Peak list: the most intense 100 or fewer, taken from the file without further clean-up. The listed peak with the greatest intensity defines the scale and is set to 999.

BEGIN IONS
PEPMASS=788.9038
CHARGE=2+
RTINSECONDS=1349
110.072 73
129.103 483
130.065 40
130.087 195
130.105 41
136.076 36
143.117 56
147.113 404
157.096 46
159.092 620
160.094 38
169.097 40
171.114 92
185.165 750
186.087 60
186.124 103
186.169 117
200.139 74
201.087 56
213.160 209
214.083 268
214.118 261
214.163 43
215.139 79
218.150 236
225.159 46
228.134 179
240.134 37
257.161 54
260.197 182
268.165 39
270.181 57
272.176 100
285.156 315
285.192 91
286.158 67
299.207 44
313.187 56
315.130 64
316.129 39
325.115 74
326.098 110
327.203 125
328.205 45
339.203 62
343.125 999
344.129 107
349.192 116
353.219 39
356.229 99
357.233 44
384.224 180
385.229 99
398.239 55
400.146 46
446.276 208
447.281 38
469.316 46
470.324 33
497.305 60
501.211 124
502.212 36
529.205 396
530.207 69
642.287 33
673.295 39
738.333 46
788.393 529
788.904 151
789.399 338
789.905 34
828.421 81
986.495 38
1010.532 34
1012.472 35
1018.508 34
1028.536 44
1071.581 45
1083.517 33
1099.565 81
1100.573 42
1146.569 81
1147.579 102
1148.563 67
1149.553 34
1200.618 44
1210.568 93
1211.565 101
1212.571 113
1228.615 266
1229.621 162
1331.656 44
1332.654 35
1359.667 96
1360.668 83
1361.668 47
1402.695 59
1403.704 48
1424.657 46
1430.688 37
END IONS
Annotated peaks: 129.103 is y(1)-H2O+, 130.087 is y(1)-NH3+, 130.105 is y(1)-H2O+ iso1, 147.113 is y(1)+, 200.139 is y(2)-H2O+, 215.139 is a(2)+, 218.150 is y(2)+, 349.192 is y(3)+, 788.904 is prec++, 828.421 is b(8)+, 1010.532 is b(10)-H2O+, 1028.536 is b(10)+, 1071.581 is a(11)+, 1099.565 is b(11)+, 1100.573 is b(11)+ iso1, 1200.618 is a(12)+, 1228.615 is b(12)+, 1229.621 is b(12)+ iso1, 1331.656 is a(13)+, 1332.654 is a(13)+ iso1, 1359.667 is b(13)+, 1360.668 is b(13)+ iso1, 1361.668 is b(13)+ iso2, 1402.695 is a(14)+, 1403.704 is a(14)+ iso1, 1430.688 is b(14)+
Likeliest peptide: ELSGLRGDLSAEMAK
P(correct): 99%
Close rivals: n/a
Mods: none; Calculated monoisotopic mass: 1575.7927 Da; Precursor error: +0.2 ppm; Explained intensity: 25%; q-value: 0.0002; Organism: Nitrospira moscoviensis; Measured neutral mass: 1575.793 Da

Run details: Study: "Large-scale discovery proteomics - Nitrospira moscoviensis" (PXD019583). Species: Nitrospira moscoviensis. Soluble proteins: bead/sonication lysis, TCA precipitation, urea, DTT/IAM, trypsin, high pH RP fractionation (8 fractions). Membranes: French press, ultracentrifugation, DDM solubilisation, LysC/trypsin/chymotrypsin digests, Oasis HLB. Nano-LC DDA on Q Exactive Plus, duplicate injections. Sample conditions: strain: M-1; genome: NZ_CP011801.1; material: cells; medium: NOB mineral salts medium with nitrite; setting: membrane bioreactor, steady state; extract: membrane protein fraction (DDM solubilised). Enzymatic digestion was performed using trypsin.